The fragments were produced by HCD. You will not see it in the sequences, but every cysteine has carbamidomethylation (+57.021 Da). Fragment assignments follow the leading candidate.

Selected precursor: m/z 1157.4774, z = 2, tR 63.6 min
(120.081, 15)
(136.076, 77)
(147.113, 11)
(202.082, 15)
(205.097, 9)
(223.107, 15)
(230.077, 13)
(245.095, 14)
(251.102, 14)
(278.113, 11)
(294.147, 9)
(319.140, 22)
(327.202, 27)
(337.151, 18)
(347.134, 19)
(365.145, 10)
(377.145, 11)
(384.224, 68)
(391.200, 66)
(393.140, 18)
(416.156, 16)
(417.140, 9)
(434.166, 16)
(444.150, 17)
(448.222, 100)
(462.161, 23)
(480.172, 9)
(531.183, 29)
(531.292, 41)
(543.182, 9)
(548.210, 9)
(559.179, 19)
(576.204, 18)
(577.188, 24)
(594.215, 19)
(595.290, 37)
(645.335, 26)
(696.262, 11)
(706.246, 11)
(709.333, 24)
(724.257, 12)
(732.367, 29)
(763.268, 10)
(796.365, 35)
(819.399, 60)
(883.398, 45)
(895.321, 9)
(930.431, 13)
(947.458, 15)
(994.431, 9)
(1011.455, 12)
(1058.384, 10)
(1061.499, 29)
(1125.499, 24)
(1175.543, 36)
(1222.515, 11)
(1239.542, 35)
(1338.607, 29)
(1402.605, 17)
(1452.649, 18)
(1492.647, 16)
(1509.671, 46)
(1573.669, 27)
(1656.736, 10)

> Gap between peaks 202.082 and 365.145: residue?
The peaks are 163.063 apart, matching tyrosine (Y) with residue mass 163.063.

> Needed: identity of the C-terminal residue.
Lysine, K.

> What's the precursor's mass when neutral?
With 1.00728 as the proton mass, (m/z − 1.00728) × 2 = 2312.940 Da.

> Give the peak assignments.
147.113 [y1]; 294.147 [y2]; 391.200 [y3]; 448.222 [y4]; 595.290 [y5]; 709.333 [y6]; 796.365 [y7]; 883.398 [y8]; 1011.455 [y9]; 1125.499 [y10]; 1239.542 [y11]; 1402.605 [y12]; 1573.669 [y14]; 202.082 [b3]; 365.145 [b4]; 594.215 [b6]; 327.202 [y3-CH4SO]; 384.224 [y4-CH4SO]; 531.292 [y5-CH4SO]; 645.335 [y6-CH4SO]; 732.367 [y7-CH4SO]; 819.399 [y8-CH4SO]; 947.458 [y9-CH4SO]; 994.431 [y9-NH3]; 1061.499 [y10-CH4SO]; 1175.543 [y11-CH4SO]; 1222.515 [y11-NH3]; 1338.607 [y12-CH4SO]; 1452.649 [y13-CH4SO]; 1509.671 [y14-CH4SO]; 1656.736 [y15-CH4SO]; 347.134 [b4-H2O]; 462.161 [b5-NH3]; 576.204 [b6-H2O]; 577.188 [b6-NH3]; 724.257 [b7-NH3]; 895.321 [b9-NH3]; 1058.384 [b10-NH3]; 337.151 [a4]; 205.097 [internal FG]; 223.107 [internal SY-CO]; 230.077 [internal ND]; 245.095 [internal PM[Oxidation]]; 251.102 [internal SY]; 278.113 [internal YN]; 319.140 [internal FGN]; 377.145 [internal NDF]; 393.140 [internal YND]; 434.166 [internal NDFG]; 480.172 [internal SYND]; 120.081 [imm. F]; 136.076 [imm. Y]

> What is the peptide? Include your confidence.
GGSYNDFGNYNNQSSNFGPM[Oxidation]K
Posterior probability: 99%